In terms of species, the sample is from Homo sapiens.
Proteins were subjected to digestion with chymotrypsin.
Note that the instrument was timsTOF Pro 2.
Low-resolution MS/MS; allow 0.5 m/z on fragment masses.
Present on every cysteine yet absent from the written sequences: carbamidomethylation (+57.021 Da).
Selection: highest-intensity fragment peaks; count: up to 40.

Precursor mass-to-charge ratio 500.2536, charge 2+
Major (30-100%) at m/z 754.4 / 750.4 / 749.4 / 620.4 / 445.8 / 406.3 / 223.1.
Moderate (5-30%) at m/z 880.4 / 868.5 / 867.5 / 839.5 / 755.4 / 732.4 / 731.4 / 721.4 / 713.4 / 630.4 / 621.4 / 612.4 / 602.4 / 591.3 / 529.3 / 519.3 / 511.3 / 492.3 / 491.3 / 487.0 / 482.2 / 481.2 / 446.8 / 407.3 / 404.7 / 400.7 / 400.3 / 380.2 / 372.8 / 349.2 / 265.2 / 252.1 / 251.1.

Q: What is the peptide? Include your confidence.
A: SYETIGKTT (high, 99%)

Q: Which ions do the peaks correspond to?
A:
223.1 → a2
251.1 → b2
349.2 → y3
380.2 → b3
406.3 → y4
407.3 → y4 M+1
481.2 → b4
482.2 → b4 M+1
491.3 → precursor-H2O 2+
519.3 → y5
602.4 → y6-H2O
620.4 → y6
621.4 → y6 M+1
731.4 → y7-H2O
749.4 → y7
750.4 → y7 M+1
880.4 → b8

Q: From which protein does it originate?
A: Microtubule-associated protein 1B (MAP1B, P46821), residues 1922 to 1930.